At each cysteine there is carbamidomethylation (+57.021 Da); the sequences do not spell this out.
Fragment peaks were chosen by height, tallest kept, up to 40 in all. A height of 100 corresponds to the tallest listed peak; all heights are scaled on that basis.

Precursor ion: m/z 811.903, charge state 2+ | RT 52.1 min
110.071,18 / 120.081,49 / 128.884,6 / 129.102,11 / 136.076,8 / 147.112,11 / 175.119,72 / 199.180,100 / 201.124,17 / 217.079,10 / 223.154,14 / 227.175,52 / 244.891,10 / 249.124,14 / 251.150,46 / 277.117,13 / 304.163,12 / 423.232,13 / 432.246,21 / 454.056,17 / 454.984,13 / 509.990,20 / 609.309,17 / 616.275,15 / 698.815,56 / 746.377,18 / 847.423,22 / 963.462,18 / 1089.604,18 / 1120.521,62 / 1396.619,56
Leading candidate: LIFEGTDTHWTFR
Match confidence: almost certain, 99%
Monoisotopic mass: 1621.7889 Da; Source protein: Long-chain fatty acid transport protein 4 (SLC27A4, Q6P1M0); Residues: 93-105; Observed mass: 1621.791 Da; Residues whose order the peaks leave open: F3-E4, G5-D7, T11-F12
Assignments: imm H at 110.071, imm F at 120.081, y1 at 175.119, a2 at 199.180, b2 at 227.175, internal-TF at 249.124, internal-FE at 277.117, y3 at 423.232, y4 at 609.309, y10-H2O^2 at 616.275, y11^2 at 698.815, y5 at 746.377, y6 at 847.423, y9 at 1120.521, y11 at 1396.619

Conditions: The sample was obtained from Homo sapiens. Precursor fragmentation: HCD.